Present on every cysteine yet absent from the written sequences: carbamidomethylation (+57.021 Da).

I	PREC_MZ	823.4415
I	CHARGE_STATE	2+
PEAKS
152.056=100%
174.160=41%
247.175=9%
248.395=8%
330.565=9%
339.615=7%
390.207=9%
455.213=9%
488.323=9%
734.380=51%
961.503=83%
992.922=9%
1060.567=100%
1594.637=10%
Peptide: EETLLVNIGSLSTGGR - fairly high
PTMs: none
Calculated monoisotopic mass: 1644.8683 Da
Intensity explained: 56%
Cleavages seen: 4 of 15
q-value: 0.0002
Precursor neutral mass: 1644.868 Da
Residues the ladder does not order: E1-L5, N7-I8, G9-S12, T13-R16
Annotation:
| m/z | ion |
|---|---|
| 1060.567 | y11+ |
| 961.503 | y10+ |
| 734.380 | y8+ |
| 390.207 | y4+ |
| 455.213 | b4-H2O+ |

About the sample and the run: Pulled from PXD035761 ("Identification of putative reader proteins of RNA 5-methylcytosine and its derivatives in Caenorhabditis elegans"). Source species: Caenorhabditis elegans. The sample: material: whole worm lysate, RNA bait pulldown; time: gravid adult; medium: NGM plates with E. coli HB101. Cleaved with trypsin. For these measurements the instrument was Q Exactive. The software merged each recognised isotope cluster into one peak at charge 1.